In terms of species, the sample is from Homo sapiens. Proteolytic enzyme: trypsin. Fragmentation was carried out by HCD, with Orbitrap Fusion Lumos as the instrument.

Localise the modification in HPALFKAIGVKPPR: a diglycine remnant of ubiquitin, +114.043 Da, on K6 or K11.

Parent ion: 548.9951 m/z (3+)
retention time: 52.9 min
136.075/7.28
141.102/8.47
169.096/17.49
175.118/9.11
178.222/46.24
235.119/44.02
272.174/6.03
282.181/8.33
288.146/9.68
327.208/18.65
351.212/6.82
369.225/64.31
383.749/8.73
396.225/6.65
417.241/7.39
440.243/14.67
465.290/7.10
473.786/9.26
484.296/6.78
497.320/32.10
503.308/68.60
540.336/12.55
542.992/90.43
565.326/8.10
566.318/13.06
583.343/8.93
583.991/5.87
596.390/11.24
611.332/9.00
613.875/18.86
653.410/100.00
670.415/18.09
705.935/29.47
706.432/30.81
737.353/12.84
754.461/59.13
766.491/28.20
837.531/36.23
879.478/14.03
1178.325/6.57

K6 carries the modification: HPALFK[+114.0429]AIGVKPPR. y4 at 497.320, y6 at 653.410 and y8 at 837.531: consistent with K6, not with K11.

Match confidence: high, 99%
Matched peaks: 175.118 y1; 272.174 y2; 369.225 y3; 497.320 y4; 596.390 y5; 653.410 y6; 327.208 y6++; 766.491 y7; 383.749 y7++; 837.531 y8; 540.336 y9++; 613.875 y10++; 670.415 y11++; 705.935 y12++; 754.461 y13++; 503.308 y13+++; 235.119 b2; 566.318 b5; 879.478 b7; 440.243 b7++; 351.212 y3-H2O; 288.146 b3-H2O; 542.992 precursor-H2O+++; 141.102 int PA-CO; 169.096 int PA; 282.181 int PAL; 706.432 y12++ isotope